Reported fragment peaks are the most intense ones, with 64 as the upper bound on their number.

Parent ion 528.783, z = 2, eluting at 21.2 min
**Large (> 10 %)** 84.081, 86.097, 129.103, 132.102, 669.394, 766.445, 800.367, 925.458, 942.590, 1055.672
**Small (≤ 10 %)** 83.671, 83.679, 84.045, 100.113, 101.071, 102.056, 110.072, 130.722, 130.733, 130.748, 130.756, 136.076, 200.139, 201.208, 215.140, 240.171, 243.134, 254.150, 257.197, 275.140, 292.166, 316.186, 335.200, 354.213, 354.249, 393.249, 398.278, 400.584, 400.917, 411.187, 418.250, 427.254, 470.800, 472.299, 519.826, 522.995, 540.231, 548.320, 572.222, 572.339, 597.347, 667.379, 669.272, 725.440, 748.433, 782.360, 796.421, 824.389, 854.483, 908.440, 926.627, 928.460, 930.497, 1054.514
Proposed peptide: KKPPTDEEL - secure, 99%
PTMs: none
Formula: C46H77N11O17
Matched intensity: 26%
Bonds covered: 6 of 8
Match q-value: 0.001
From protein: Protein DEK (DEK, P35659)
Position in protein: 317-325
Organism: Homo sapiens
Neutral mass: 1055.551 Da
Fragment assignments:
- imm(E-H2O), 84.05
- imm(K-NH3), 84.08
- imm(L/I), 86.10
- imm(E), 102.06
- y1, 132.10
- b2-NH3, 240.17
- y2-H2O, 243.13
- b2, 257.20
- b3, 354.25
- b6, 667.38
- y7-H2O, 782.36
- b7, 796.42
- y7, 800.37
- b8-NH3, 908.44
- b8, 925.46
- y8, 928.46

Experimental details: Species: Homo sapiens. Sample details: material: lung tumor tissue; clinical group: non-small cell lung carcinoma; extract: MHC class I immunoprecipitation (W6/32), eluted peptides. Data were acquired on peptides that had not been treated with a protease. Measurements were performed with orbitrap as the instrument.